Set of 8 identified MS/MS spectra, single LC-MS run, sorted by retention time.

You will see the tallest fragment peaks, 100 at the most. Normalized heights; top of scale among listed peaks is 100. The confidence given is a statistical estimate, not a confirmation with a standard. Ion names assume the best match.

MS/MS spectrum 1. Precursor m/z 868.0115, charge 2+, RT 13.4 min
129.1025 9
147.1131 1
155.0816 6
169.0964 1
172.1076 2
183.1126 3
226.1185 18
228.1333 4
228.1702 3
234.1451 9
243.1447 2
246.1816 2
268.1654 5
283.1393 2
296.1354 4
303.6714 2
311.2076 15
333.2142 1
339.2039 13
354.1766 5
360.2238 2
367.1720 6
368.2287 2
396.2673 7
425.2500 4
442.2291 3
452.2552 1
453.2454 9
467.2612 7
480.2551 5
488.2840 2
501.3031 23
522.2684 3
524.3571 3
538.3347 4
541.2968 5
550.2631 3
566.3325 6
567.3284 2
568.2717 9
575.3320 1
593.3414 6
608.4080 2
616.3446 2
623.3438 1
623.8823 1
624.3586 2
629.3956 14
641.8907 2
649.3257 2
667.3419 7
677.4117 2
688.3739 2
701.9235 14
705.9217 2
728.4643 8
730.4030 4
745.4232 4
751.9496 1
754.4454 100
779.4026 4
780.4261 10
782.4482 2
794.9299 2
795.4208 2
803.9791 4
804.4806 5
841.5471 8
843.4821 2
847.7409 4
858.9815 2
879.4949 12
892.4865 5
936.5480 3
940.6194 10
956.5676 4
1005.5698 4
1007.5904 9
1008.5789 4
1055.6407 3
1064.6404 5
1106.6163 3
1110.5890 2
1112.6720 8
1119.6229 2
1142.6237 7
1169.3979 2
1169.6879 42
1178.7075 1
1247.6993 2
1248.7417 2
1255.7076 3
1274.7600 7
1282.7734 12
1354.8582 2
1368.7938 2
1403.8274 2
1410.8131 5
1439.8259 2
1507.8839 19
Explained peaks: 155.0816 [PG internal] | 169.0964 [PA internal] | 226.1185 [PGA internal] | 228.1333 [b3] | 228.1702 [VK internal] | 234.1451 [y2] | 268.1654 [AVP internal] | 333.2142 [y3] | 339.2039 [PGAI internal] | 425.2500 [a6] | 453.2454 [b6] | 501.3031 [y5] | 538.3347 [a7] | 566.3325 [b7] | 623.3438 [b8] | 629.3956 [y6] | 641.8907 [y13^2] | 677.4117 [y14^2] | 705.9217 [y15^2] | 728.4643 [y7] | 754.4454 [y16^2] | 803.9791 [y17^2] | 804.4806 [y17^2 13C] | 841.5471 [y8] | 940.6194 [y9] | 1055.6407 [y10] | 1106.6163 [b13] | 1112.6720 [y11] | 1169.6879 [y12] | 1282.7734 [y13] | 1410.8131 [y15] | 1507.8839 [y16]
Leading candidate: GAVPGAIGGDVIVKPAVKS, near certain, 99%
Mods: none
Mass error: +2.6 ppm

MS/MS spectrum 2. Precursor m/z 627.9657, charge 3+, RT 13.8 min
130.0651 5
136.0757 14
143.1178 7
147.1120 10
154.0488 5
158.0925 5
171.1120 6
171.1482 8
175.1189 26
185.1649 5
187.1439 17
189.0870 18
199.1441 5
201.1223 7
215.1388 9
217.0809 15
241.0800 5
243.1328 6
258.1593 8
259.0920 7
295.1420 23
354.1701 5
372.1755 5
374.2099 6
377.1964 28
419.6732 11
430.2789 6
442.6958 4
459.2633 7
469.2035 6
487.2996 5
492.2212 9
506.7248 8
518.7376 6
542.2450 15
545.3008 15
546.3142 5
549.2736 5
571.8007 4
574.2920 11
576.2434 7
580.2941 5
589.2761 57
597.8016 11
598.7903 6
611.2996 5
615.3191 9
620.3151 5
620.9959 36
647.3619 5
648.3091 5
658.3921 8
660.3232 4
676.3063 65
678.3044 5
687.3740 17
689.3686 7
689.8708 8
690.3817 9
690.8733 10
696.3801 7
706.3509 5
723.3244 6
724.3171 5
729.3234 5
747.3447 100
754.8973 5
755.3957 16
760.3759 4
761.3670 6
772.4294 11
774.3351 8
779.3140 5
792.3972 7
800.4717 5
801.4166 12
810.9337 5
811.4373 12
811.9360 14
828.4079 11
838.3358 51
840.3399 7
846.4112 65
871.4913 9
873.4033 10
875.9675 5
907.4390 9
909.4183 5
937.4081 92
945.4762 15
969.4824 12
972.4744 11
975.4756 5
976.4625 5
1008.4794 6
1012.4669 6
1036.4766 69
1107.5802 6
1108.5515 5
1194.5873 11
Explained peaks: 143.1178 [VA-CO internal] | 158.0925 [y1-NH3] | 171.1120 [VA internal] | 171.1482 [VV-CO internal] | 175.1189 [y1] | 199.1441 [VV internal] | 295.1420 [y5^2] | 377.1964 [y3] | 419.6732 [b7^2] | 469.2035 [b8^2] | 492.2212 [y4] | 518.7376 [b9^2] | 576.2434 [b5] | 580.2941 [y11^2] | 589.2761 [y5] | 676.3063 [y6] | 747.3447 [y7] | 828.4079 [y8-H2O] | 838.3358 [b7] | 846.4112 [y8] | 873.4033 [b8-CH4SO] | 909.4183 [a8] | 937.4081 [b8] | 945.4762 [y9] | 972.4744 [b9-CH4SO] | 1008.4794 [a9] | 1036.4766 [b9]
Leading candidate: KGEM(ox)NFDVVVASPDAMR, near certain, 99%
Mods: oxidation on M4
Mass error: -0.4 ppm

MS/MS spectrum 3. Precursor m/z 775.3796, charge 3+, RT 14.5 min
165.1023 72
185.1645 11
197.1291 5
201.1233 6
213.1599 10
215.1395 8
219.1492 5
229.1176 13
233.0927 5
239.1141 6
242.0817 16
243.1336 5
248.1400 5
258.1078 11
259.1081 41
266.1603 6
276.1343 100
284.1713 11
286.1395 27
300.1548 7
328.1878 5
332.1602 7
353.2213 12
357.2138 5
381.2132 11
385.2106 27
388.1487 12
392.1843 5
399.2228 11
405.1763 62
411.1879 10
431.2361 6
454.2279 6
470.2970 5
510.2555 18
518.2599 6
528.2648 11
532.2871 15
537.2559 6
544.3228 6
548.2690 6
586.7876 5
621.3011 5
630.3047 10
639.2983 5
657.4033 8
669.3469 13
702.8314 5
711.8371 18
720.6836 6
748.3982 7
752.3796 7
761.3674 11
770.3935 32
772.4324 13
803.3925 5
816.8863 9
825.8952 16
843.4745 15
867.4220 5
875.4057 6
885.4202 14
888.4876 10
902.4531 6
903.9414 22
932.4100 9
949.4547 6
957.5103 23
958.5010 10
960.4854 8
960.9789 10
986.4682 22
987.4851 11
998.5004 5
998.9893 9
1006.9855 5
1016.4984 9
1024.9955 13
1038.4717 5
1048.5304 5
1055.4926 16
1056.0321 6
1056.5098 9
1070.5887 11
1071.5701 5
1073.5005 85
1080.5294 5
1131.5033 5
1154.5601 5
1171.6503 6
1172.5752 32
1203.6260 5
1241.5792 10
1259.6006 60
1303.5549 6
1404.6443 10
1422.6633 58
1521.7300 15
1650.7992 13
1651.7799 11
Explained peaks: 201.1233 [VE-CO internal] | 215.1395 [EI-CO internal] | 229.1176 [VE internal] | 239.1141 [TH internal] | 243.1336 [EI internal] | 248.1400 [a2] | 258.1078 [QE internal] | 259.1081 [b2-NH3] | 266.1603 [y2-H2O] | 276.1343 [b2] | 284.1713 [y2] | 286.1395 [GVE internal] | 300.1548 [EIG internal] | 328.1878 [VEV internal] | 385.2106 [GVEV internal] | 388.1487 [b3-NH3] | 392.1843 [EVY internal] | 399.2228 [EIGV internal] | 405.1763 [b3] | 518.2599 [b4] | 532.2871 [y4] | 537.2559 [y9^2] | 586.7876 [y10^2] | 621.3011 [y11-H2O^2] | 630.3047 [y11^2] | 669.3469 [y5] | 702.8314 [y12-H2O^2] | 711.8371 [y12^2] | 752.3796 [y6-H2O] | 761.3674 [y13^2] | 770.3935 [y6] | 803.3925 [b7] | 816.8863 [y14-H2O^2] | 825.8952 [y14^2] | 885.4202 [y7] | 902.4531 [b8] | 903.9414 [y16^2] | 960.4854 [y17^2] | 960.9789 [y17^2 13C] | 986.4682 [y8] | 1024.9955 [y18^2] | 1055.4926 [y9-H2O] | 1073.5005 [y9] | 1154.5601 [y10-H2O] | 1172.5752 [y10] | 1241.5792 [y11-H2O] | 1259.6006 [y11] | 1404.6443 [y12-H2O] | 1422.6633 [y12] | 1521.7300 [y13]
Leading candidate: FQEIGVEVYSVSTDTHFTHK, near certain, 99%
Mods: none
Mass error: +2.1 ppm

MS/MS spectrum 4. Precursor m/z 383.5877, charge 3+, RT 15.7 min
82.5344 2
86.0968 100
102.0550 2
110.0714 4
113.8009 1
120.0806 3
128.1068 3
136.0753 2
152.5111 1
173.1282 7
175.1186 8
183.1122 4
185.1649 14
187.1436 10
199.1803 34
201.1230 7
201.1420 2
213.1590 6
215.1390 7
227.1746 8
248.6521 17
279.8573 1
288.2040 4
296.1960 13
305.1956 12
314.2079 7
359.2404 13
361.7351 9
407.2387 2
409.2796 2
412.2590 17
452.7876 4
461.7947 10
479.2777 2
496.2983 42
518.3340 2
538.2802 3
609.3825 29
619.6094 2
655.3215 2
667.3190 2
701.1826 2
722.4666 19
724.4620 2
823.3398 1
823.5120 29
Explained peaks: 86.0968 [immonium L/I] | 110.0714 [immonium H] | 173.1282 [VT-CO internal] | 175.1186 [y1] | 183.1122 [VT-H2O internal] | 185.1649 [LV-CO internal] | 187.1436 [TL-CO internal] | 199.1803 [a2] | 201.1230 [VT internal] | 213.1590 [LV internal] | 215.1390 [TL internal] | 227.1746 [b2] | 248.6521 [y4^2] | 288.2040 [y2] | 296.1960 [LVT-H2O internal] | 305.1956 [y5^2] | 314.2079 [LVT internal] | 359.2404 [y3] | 361.7351 [y6^2] | 409.2796 [b4-H2O] | 412.2590 [y7^2] | 452.7876 [y8-H2O^2] | 461.7947 [y8^2] | 479.2777 [y4-NH3] | 496.2983 [y4] | 518.3340 [y9^2] | 609.3825 [y5] | 722.4666 [y6] | 823.5120 [y7]
Leading candidate: ILVTLIHALR, near certain, 99%
Mods: none
Mass error: -2.5 ppm

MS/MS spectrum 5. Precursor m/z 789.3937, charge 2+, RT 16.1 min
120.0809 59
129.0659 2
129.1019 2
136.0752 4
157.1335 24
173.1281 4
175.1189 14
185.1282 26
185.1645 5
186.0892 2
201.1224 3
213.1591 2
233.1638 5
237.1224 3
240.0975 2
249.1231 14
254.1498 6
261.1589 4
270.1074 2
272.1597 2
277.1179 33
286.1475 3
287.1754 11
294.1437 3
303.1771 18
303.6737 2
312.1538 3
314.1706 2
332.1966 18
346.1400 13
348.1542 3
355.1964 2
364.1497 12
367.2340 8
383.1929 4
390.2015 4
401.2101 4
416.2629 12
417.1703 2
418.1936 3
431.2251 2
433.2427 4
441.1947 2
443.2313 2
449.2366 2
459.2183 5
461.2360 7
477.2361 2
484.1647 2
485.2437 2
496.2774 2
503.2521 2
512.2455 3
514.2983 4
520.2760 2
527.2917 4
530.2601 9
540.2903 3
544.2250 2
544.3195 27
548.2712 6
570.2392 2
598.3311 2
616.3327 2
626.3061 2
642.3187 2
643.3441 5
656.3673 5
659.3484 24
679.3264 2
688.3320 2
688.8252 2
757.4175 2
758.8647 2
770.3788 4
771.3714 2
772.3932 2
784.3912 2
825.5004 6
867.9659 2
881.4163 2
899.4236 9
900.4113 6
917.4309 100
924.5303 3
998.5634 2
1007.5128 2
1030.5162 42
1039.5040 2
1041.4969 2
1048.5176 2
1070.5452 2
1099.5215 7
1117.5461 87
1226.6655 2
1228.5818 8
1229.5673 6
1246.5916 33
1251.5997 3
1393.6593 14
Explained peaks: 120.0809 [immonium F] | 157.1335 [a2] | 173.1281 [SI-CO internal] | 175.1189 [y1] | 185.1282 [b2] | 201.1224 [SI internal] | 233.1638 [LF-CO internal] | 249.1231 [FE-CO internal] | 261.1589 [LF internal] | 277.1179 [FE internal] | 286.1475 [y2-NH3] | 303.1771 [y2] | 332.1966 [b3] | 346.1400 [FES-H2O internal] | 364.1497 [FES internal] | 390.2015 [LFE internal] | 416.2629 [y3] | 433.2427 [a4] | 443.2313 [b4-H2O] | 459.2183 [y7^2] | 461.2360 [b4] | 477.2361 [LFES internal] | 520.2760 [a5] | 527.2917 [y4-NH3] | 530.2601 [b5-H2O] | 544.3195 [y4] | 548.2712 [b5] | 642.3187 [y5-NH3] | 643.3441 [b6-H2O] | 659.3484 [y5] | 688.3320 [y11-H2O^2] | 688.8252 [y11-NH3^2] | 770.3788 [y6-H2O] | 772.3932 [b7-H2O] | 899.4236 [y7-H2O] | 900.4113 [y7-NH3] | 917.4309 [y7] | 1030.5162 [y8] | 1117.5461 [y9] | 1228.5818 [y10-H2O] | 1229.5673 [y10-NH3] | 1246.5916 [y10] | 1393.6593 [y11]
Leading candidate: ALFESIEEDQIQR, near certain, 99%
Mods: none
Mass error: -0.3 ppm

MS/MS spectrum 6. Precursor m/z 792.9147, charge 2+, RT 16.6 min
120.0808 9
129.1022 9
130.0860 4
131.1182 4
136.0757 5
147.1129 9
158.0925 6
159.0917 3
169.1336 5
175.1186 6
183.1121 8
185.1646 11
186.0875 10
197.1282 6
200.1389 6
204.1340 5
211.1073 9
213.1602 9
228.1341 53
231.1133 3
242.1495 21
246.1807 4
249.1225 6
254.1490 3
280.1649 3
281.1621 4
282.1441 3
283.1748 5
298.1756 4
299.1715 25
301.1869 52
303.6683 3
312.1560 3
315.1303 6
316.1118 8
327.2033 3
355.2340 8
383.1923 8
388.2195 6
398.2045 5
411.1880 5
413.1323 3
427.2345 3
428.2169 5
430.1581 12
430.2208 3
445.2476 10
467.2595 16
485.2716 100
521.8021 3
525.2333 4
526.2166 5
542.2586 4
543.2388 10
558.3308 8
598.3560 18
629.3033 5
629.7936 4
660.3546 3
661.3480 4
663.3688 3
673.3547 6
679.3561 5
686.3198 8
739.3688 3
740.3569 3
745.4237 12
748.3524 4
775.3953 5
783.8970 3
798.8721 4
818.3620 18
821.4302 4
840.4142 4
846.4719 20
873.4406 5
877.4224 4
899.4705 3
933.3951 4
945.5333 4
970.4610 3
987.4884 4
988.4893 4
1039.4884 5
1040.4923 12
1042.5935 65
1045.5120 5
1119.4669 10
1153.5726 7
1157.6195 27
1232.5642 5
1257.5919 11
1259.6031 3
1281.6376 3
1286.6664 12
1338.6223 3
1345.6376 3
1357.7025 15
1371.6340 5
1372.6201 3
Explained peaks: 120.0808 [immonium F] | 129.1022 [y1-H2O] | 130.0860 [y1-NH3] | 147.1129 [y1] | 158.0925 [NA-CO internal] | 169.1336 [PV-CO internal] | 186.0875 [NA internal] | 197.1282 [PV internal] | 200.1389 [a2] | 204.1340 [y2] | 211.1073 [b2-NH3] | 228.1341 [b2] | 231.1133 [TF-H2O internal] | 249.1225 [TF internal] | 280.1649 [PVT-H2O internal] | 281.1621 [b3-H2O] | 282.1441 [b3-NH3] | 283.1748 [y3-H2O] | 298.1756 [PVT internal] | 299.1715 [b3] | 301.1869 [y3] | 312.1560 [DPV internal] | 315.1303 [NAE internal] | 316.1118 [AED internal] | 388.2195 [y4] | 411.1880 [b4-NH3] | 428.2169 [b4] | 430.1581 [NAED internal] | 445.2476 [PVTF internal] | 467.2595 [y5-H2O] | 485.2716 [y5] | 521.8021 [y10^2] | 525.2333 [b5-H2O] | 526.2166 [b5-NH3] | 543.2388 [b5] | 558.3308 [PVTFI internal] | 598.3560 [y6] | 679.3561 [y13^2] | 739.3688 [b7] | 745.4237 [y7] | 840.4142 [b8] | 846.4719 [y8] | 945.5333 [y9] | 970.4610 [b9-NH3] | 1042.5935 [y10] | 1157.6195 [y11] | 1286.6664 [y12] | 1357.7025 [y13]
Leading candidate: INAEDPVTFIPSPGK, near certain, 99%
Mods: none
Mass error: -2.9 ppm

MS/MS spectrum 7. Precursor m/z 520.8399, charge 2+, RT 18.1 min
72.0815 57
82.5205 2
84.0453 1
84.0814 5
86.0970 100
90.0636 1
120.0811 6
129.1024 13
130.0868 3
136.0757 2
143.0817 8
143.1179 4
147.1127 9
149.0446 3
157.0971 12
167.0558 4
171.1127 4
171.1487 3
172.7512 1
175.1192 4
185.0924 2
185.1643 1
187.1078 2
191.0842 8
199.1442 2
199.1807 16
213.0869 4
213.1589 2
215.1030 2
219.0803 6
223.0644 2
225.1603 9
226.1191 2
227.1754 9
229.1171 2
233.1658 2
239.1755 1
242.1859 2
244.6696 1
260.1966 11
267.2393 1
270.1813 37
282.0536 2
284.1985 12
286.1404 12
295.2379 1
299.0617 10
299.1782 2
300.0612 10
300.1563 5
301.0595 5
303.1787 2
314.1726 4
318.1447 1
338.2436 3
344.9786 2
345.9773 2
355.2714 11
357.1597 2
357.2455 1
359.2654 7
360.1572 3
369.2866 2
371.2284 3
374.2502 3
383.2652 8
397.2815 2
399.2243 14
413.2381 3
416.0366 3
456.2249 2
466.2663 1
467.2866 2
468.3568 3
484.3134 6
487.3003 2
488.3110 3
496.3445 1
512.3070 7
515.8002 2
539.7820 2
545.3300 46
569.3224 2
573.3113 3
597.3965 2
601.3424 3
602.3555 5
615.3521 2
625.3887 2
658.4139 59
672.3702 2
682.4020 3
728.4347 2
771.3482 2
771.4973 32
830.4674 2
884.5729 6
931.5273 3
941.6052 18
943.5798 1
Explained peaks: 72.0815 [immonium V] | 84.0453 [immonium E-H2O] | 84.0814 [immonium K-NH3] | 86.0970 [immonium L/I] | 129.1024 [a2] | 130.0868 [y1-NH3] | 143.1179 [GL-CO internal] | 147.1127 [y1] | 157.0971 [b2] | 171.1127 [GL internal] | 185.1643 [VI-CO internal] | 199.1807 [LL-CO internal] | 213.1589 [VI internal] | 227.1754 [LL internal] | 229.1171 [EV internal] | 242.1859 [a3] | 260.1966 [y2] | 270.1813 [b3] | 284.1985 [GLL internal] | 286.1404 [GEV internal] | 300.1563 [LGE internal] | 355.2714 [a4] | 359.2654 [y3] | 383.2652 [b4] | 397.2815 [GLLL internal] | 399.2243 [LGEV internal] | 413.2381 [LLGE internal] | 468.3568 [a5] | 488.3110 [y4] | 496.3445 [b5] | 545.3300 [y5] | 658.4139 [y6] | 771.4973 [y7] | 884.5729 [y8] | 941.6052 [y9]
Leading candidate: VGLLLGEVIK, near certain, 99%
Mods: none
Mass error: +1.1 ppm

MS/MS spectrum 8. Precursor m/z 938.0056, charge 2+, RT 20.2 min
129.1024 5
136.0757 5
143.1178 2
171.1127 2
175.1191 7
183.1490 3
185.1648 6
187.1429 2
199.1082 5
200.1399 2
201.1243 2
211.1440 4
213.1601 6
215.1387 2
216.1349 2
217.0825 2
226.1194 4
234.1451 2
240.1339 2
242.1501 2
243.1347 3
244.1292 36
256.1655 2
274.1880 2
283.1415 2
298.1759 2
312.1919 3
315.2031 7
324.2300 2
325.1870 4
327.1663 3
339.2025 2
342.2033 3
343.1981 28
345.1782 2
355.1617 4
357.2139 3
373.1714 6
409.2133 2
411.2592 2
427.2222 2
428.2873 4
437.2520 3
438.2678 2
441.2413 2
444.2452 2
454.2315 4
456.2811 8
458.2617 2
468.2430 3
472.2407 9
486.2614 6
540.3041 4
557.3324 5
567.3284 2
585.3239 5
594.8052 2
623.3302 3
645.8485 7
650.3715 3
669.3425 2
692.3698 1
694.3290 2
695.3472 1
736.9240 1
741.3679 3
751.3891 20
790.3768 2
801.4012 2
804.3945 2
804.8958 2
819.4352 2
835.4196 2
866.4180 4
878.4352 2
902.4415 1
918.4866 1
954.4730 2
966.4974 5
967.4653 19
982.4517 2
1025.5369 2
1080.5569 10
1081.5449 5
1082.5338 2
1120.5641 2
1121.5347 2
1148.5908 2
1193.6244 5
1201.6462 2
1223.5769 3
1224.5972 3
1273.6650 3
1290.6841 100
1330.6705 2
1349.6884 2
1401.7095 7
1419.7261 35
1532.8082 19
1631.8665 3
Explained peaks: 136.0757 [immonium Y] | 175.1191 [y1] | 183.1490 [PL-CO internal] | 185.1648 [VI-CO internal] | 187.1429 [LT-CO internal] | 211.1440 [PL internal] | 213.1601 [VI internal] | 215.1387 [LT internal] | 216.1349 [a3] | 217.0825 [TD internal] | 226.1194 [b3-H2O] | 243.1347 [IE internal] | 244.1292 [b3] | 256.1655 [GVV internal] | 274.1880 [y2] | 315.2031 [a4] | 324.2300 [PLL internal] | 325.1870 [b4-H2O] | 342.2033 [VIE internal] | 343.1981 [b4] | 428.2873 [a5] | 437.2520 [y3] | 438.2678 [b5-H2O] | 456.2811 [b5] | 540.3041 [PLLTD internal] | 557.3324 [a6] | 585.3239 [b6] | 623.3302 [y4] | 645.8485 [y10^2] | 751.3891 [y5] | 866.4180 [y6] | 967.4653 [y7] | 1080.5569 [y8] | 1193.6244 [y9] | 1273.6650 [y10-NH3] | 1290.6841 [y10] | 1401.7095 [y11-H2O] | 1419.7261 [y11] | 1532.8082 [y12] | 1631.8665 [y13]
Leading candidate: SGVVIEPLLTDQWYVR, near certain, 99%
Mods: none
Mass error: +1.5 ppm

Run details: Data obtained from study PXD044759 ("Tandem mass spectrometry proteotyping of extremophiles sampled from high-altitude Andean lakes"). The sample: organism: unclassified Chromatiaceae bacterium; strain: isolate SS13; material: cells. Protease for the digest: trypsin. The data come from Q Exactive HF.